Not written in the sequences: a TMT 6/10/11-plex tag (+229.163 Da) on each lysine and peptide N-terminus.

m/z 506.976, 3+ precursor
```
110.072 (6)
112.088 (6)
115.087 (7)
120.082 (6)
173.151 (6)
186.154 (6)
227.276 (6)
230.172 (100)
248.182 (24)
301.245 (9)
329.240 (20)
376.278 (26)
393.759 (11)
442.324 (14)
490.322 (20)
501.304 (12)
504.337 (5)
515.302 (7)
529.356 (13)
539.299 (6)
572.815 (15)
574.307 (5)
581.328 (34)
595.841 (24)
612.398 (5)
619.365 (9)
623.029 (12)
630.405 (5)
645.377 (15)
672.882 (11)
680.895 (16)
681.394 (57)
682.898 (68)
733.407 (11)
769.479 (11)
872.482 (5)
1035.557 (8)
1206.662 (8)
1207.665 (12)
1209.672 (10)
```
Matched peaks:
| m/z | ion |
|---|---|
| 112.088 | imm. R-NH3 |
| 230.172 | intact tag |
| 301.245 | a1 |
| 329.240 | b1 |
| 376.278 | y1 |
| 393.759 | b5^2+ |
| 442.324 | b2 |
| 490.322 | y2 |
| 501.304 | parent-NH3^3+ |
| 515.302 | b7^2+ |
| 529.356 | b3 |
| 539.299 | y7^2+ |
| 595.841 | y8^2+ |
| 612.398 | b4-H2O |
| 619.365 | y3 |
| 630.405 | b4 |
| 733.407 | y4 |
| 769.479 | b5-NH3 |
| 872.482 | y5-NH3 |
Call: VLSTRNENK
ID confidence: confident, 99%
Modifications: only the fixed ones | Monoisotopic mass: 1517.8931 Da | Share of listed intensity explained: 48% | Bond coverage: 8 of 8 | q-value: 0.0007 | Source protein: Desmoglein-2 (DSG2, Q14126) | Species: Homo sapiens | Measured neutral mass: 1517.906 Da | Cleavage: one end was not made by the enzyme | Residues whose order the peaks leave open: none

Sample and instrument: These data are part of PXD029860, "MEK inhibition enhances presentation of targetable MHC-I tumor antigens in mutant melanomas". Derived from Homo sapiens. Conditions of this sample: strain: SK-MEL-28; material: melanoma cells. Proteolysis was carried out with trypsin. Instrument used: Orbitrap Exploris 480. Fragmentation used: HCD.